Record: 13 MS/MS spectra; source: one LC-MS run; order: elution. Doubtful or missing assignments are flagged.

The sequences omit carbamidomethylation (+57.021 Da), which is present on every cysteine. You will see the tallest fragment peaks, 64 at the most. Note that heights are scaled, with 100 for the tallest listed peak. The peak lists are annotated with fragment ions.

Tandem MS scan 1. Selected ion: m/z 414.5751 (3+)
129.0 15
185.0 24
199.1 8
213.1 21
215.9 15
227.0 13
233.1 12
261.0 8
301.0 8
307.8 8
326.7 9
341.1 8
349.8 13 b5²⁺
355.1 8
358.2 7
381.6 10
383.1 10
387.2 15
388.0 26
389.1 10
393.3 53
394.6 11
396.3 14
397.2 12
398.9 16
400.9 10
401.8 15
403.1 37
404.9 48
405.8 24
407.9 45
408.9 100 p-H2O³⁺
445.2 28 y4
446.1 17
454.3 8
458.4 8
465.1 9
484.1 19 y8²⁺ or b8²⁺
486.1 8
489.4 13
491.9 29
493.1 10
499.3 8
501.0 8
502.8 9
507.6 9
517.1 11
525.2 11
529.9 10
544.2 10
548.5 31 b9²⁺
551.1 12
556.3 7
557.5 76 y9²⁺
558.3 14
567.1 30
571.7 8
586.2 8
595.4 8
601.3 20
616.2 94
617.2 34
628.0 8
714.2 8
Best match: KFFQM(ox)VGLKK - almost certain
Theoretical neutral mass: 1240.7002 Da
Observed mass: 1240.703 Da

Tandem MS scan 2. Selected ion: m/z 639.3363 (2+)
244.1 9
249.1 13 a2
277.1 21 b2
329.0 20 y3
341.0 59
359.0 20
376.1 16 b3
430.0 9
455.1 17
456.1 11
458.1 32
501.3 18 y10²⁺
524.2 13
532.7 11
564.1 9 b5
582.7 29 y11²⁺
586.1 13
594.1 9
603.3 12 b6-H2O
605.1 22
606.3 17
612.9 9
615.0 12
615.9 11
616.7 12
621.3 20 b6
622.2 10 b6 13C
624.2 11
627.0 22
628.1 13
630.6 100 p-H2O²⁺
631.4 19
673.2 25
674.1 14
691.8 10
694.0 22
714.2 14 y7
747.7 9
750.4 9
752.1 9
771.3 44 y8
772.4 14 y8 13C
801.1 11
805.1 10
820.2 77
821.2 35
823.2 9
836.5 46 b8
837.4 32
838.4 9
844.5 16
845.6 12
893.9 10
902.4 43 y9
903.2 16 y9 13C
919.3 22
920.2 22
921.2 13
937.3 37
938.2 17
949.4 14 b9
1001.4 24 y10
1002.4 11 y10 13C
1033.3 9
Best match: LYVMGGSQLGPR - almost certain
Theoretical neutral mass: 1276.6598 Da
Observed mass: 1276.658 Da

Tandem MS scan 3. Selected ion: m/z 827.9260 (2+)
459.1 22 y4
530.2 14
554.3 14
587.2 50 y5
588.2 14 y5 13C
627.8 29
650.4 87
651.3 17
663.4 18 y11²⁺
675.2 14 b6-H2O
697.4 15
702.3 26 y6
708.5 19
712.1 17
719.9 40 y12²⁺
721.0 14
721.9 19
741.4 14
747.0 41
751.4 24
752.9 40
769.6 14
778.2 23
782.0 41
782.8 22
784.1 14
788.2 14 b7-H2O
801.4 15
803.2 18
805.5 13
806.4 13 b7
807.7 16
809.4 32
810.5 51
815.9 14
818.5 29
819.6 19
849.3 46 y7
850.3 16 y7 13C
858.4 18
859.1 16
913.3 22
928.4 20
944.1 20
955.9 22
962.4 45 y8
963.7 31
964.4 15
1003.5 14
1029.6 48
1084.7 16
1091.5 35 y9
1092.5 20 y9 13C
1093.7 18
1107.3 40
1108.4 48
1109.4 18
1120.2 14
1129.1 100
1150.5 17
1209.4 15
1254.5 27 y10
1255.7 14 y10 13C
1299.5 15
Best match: SELAYEIFDKGQVR - almost certain
Theoretical neutral mass: 1653.8362 Da
Observed mass: 1653.837 Da

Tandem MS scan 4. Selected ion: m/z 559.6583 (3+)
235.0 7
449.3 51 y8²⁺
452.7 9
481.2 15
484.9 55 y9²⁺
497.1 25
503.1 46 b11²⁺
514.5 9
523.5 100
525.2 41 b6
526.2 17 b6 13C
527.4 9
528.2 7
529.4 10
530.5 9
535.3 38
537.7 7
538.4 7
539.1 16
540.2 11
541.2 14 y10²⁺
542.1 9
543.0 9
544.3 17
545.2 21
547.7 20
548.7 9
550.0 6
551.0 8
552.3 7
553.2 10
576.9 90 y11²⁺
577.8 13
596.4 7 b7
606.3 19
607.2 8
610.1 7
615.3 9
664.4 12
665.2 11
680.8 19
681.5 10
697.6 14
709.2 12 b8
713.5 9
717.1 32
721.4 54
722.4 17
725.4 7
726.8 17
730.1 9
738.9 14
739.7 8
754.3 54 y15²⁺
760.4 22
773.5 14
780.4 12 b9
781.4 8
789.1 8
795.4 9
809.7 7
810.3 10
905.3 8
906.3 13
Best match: GLPSAVALAPQTVPVEK - highly likely
Theoretical neutral mass: 1675.9509 Da
Observed mass: 1675.953 Da

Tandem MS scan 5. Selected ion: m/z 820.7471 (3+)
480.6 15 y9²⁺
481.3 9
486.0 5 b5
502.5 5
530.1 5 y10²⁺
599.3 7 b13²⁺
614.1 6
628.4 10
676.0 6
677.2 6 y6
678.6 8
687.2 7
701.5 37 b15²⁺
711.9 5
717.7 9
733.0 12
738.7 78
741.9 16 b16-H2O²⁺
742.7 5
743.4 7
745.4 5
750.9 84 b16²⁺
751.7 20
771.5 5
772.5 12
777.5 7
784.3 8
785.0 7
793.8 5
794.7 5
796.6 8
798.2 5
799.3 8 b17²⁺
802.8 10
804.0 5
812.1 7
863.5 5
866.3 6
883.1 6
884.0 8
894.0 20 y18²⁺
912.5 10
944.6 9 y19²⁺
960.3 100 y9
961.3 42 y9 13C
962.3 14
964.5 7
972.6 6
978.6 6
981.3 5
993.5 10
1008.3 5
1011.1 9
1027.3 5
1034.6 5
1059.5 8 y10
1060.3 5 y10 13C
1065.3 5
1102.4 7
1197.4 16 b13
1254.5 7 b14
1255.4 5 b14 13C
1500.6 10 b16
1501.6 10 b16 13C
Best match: VADLSSTGPIQGAGFVPSVGTEENK - highly likely
Theoretical neutral mass: 2459.2180 Da
Observed mass: 2459.219 Da

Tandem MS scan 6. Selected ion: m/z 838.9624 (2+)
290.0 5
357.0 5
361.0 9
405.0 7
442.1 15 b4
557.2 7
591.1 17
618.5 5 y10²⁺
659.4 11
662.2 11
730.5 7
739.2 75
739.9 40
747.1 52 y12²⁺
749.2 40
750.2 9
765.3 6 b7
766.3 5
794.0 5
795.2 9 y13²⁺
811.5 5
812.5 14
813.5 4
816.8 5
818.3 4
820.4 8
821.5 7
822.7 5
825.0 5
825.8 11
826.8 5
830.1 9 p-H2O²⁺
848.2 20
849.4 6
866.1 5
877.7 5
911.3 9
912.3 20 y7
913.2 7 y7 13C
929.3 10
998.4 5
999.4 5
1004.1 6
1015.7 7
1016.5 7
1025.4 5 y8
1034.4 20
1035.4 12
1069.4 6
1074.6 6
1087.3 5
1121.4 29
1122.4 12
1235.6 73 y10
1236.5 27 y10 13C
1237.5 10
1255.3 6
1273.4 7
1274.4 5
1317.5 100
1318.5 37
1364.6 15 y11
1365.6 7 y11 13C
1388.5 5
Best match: SPKEPLISGWLFFR - almost certain
Theoretical neutral mass: 1675.9086 Da
Observed mass: 1675.910 Da

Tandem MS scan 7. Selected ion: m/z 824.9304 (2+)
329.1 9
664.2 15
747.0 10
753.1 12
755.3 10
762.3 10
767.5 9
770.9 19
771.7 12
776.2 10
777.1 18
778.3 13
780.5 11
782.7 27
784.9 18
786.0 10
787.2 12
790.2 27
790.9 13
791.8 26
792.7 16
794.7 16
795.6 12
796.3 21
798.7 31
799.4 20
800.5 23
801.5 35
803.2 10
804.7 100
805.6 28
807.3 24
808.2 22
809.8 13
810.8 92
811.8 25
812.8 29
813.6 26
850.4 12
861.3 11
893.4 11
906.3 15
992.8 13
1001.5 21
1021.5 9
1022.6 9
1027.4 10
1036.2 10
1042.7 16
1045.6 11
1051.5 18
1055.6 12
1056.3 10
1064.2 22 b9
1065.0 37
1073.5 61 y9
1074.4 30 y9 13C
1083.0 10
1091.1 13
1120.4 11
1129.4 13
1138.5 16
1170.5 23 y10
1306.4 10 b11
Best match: YEADPVELFEIPVK - about even
Observed mass: 1647.846 Da

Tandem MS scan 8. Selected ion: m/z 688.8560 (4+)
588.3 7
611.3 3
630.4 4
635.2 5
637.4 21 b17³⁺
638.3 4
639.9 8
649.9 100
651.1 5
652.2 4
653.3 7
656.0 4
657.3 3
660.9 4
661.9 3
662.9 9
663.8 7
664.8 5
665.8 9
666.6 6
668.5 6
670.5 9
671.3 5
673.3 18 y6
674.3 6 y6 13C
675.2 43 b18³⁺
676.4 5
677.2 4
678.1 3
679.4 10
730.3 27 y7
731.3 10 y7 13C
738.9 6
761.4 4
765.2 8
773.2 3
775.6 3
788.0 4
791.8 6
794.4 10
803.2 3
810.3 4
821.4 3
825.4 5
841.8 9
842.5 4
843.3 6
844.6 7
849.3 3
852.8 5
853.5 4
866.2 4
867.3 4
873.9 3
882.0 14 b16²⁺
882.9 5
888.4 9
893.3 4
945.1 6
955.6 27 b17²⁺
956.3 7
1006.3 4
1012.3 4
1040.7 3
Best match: (pyro)-QHEITDGEITSKPMVLFLGPWSVGK - highly likely
Theoretical neutral mass: 2751.3942 Da
Observed mass: 2751.395 Da

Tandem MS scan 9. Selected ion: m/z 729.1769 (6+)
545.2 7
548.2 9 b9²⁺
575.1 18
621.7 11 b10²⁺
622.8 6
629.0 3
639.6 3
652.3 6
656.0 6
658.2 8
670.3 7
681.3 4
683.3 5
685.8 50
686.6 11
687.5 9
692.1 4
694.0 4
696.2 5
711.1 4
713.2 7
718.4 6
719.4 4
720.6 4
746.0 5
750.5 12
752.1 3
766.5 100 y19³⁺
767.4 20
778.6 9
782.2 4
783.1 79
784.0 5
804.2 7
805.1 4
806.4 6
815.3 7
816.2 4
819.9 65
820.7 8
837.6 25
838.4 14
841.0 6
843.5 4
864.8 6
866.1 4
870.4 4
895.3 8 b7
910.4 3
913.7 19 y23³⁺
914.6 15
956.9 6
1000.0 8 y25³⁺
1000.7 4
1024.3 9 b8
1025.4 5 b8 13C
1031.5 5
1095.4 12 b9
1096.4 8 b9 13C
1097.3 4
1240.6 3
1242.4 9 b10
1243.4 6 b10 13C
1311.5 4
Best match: LNEIDFYEAFMEEPMTIPDKPNSEEEIVSFVEEHRR - highly likely
Theoretical neutral mass: 4369.0195 Da
Observed mass: 4369.018 Da

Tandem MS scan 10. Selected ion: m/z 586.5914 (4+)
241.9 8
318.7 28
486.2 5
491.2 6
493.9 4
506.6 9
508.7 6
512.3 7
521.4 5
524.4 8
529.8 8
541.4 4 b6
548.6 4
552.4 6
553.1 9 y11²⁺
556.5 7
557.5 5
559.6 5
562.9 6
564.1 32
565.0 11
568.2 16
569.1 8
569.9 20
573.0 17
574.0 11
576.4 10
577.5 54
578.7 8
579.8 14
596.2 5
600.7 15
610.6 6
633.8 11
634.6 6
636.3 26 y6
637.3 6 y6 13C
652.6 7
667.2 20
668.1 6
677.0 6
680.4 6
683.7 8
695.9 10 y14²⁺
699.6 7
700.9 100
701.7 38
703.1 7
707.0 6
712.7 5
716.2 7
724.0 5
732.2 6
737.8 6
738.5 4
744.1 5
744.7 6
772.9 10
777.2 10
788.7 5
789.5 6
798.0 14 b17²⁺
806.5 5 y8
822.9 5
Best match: LATLAALDALAQSQGLGLPPPAVR - highly likely
Theoretical neutral mass: 2342.3322 Da
Observed mass: 2342.336 Da

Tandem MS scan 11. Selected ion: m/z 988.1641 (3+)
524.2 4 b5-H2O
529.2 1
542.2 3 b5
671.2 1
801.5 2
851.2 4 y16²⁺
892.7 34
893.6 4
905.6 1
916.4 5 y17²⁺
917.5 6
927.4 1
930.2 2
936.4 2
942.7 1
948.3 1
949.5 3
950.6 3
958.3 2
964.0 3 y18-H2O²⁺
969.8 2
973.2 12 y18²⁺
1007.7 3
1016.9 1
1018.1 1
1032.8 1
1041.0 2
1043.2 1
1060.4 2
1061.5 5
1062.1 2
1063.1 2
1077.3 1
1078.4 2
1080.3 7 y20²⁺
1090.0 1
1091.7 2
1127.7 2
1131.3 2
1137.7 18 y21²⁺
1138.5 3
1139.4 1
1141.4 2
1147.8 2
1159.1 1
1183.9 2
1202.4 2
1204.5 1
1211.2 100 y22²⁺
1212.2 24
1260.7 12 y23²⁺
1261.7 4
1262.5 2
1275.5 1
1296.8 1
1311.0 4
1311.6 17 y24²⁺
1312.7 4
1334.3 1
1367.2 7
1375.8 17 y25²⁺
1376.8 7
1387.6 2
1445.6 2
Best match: VLETVFDDVIMVDVLDSGDSAHLTLMK - highly likely
Theoretical neutral mass: 2961.4715 Da
Observed mass: 2961.470 Da

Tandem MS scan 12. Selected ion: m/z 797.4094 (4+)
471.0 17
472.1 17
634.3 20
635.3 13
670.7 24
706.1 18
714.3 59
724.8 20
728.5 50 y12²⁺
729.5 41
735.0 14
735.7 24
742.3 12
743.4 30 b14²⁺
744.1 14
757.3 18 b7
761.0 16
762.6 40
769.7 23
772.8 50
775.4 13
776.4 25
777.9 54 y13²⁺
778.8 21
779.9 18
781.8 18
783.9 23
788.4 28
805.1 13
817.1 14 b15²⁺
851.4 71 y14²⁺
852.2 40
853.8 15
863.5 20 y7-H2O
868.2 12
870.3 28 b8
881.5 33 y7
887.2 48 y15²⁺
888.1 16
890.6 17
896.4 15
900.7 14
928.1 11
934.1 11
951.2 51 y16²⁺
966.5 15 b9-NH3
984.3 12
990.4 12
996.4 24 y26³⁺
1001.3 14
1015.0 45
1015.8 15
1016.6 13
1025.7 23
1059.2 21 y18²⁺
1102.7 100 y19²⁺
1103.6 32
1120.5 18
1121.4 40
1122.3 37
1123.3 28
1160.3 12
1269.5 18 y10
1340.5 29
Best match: LSSVIQELLSSEQAFVGELQFLESHHMK - almost certain
Theoretical neutral mass: 3185.6067 Da
Observed mass: 3185.608 Da

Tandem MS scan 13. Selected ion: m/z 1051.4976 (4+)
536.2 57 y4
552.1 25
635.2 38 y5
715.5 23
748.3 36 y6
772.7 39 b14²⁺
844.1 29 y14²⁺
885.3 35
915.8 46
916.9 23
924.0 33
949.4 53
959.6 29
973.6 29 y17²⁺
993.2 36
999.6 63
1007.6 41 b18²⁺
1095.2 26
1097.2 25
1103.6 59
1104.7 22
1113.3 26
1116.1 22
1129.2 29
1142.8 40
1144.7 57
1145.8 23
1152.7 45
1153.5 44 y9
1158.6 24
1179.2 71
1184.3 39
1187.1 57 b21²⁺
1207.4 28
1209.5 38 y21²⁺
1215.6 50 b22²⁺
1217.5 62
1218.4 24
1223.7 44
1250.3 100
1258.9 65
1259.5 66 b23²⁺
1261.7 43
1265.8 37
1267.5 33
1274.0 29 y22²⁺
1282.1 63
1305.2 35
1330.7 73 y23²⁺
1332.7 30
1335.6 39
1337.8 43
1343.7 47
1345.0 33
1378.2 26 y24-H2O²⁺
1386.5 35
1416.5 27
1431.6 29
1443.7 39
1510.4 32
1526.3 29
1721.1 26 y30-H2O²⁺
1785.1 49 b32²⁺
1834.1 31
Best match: M(ox)LGQTPTKEELDAIIEEVDEDGSGTIDFEEFLVMMVR - highly likely
Theoretical neutral mass: 4201.9633 Da
Observed mass: 4201.961 Da

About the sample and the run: Protein cleavage by trypsin. Fragmented by CID. Fragment masses are of low resolution, good to about 0.5 m/z.